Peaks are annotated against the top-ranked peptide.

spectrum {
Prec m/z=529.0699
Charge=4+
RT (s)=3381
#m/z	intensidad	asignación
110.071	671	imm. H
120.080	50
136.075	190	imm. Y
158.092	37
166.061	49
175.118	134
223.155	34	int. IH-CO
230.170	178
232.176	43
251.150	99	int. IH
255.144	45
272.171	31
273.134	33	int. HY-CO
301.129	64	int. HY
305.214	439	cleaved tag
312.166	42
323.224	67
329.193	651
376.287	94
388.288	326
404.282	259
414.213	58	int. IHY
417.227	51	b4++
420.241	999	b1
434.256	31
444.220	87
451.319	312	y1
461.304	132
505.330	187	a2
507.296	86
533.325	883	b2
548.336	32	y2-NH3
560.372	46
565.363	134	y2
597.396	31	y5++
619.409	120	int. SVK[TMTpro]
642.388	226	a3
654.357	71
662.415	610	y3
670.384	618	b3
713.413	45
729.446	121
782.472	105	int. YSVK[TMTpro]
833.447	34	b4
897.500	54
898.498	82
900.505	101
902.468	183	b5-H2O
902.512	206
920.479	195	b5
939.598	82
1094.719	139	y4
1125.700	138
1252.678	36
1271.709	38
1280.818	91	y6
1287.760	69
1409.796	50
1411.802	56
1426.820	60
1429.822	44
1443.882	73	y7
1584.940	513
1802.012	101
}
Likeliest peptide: [TMTpro]-DIHYSVK[TMTpro]PNK[TMTpro], probability 99%
Modified residues: a TMTpro tag on the N-terminus, a TMTpro tag on K7 and a TMTpro tag on K10
Calculated mass: 2112.2513 Da
Error: -0.4 ppm
Matched intensity: 61%
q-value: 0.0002
Precursor neutral mass: 2112.250 Da
Order not fixed by the main ion series: none

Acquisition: Source organism: Mus musculus. The proteins were cleaved with trypsin. Tandem mass spectra were obtained on Orbitrap Fusion Lumos.